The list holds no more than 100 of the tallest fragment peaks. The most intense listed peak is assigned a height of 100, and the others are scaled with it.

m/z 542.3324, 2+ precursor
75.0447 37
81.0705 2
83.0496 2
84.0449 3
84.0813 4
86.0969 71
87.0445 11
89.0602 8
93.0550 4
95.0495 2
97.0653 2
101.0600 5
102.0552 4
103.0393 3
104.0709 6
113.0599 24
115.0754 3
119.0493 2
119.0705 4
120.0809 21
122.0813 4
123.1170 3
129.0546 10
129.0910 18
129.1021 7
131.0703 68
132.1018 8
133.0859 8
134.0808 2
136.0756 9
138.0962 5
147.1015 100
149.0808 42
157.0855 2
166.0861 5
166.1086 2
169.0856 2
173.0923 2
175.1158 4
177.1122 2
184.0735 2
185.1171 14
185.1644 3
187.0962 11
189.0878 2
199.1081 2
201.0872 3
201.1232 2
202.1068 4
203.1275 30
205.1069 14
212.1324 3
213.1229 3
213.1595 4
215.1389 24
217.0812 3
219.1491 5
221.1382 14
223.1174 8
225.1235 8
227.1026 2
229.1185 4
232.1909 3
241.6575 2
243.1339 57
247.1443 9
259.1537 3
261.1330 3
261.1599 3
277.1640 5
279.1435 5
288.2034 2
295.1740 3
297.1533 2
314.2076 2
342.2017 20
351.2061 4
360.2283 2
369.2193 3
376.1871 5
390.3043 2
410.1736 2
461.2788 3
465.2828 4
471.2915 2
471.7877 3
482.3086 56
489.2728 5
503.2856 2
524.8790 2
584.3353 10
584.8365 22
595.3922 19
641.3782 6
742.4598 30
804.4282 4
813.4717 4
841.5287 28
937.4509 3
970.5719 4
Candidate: IEVFLPPRL - very high
Modifications: none
Monoisotopic mass: 1082.6488 Da
Error: +1.3 ppm
Explained intensity: 37%
Protein match: NEDD8 ultimate buster 1 (NUB1, Q9Y5A7)
Protein's organism: Homo sapiens
Neutral mass: 1082.650 Da
Residues the ladder does not order: none
Assignments: y1 (132.1018), y2 (288.2034), y4 (482.3086), y4^2 (241.6575), y5 (595.3922), y6 (742.4598), y7 (841.5287), y8 (970.5719), b2 (243.1339), b3 (342.2017), b4 (489.2728), y4-NH3 (465.2828), b2-H2O (225.1235), a2 (215.1389), a3 (314.2076), a4 (461.2788), internal VFL (360.2283), internal EVF (376.1871), immonium E-H2O (84.0449), immonium L/I (86.0969), immonium E (102.0552), immonium F (120.0809)

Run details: The material is from Homo sapiens. The peptides were analyzed without enzymatic digestion. Instrument used: Q Exactive. Fragmentation used: HCD.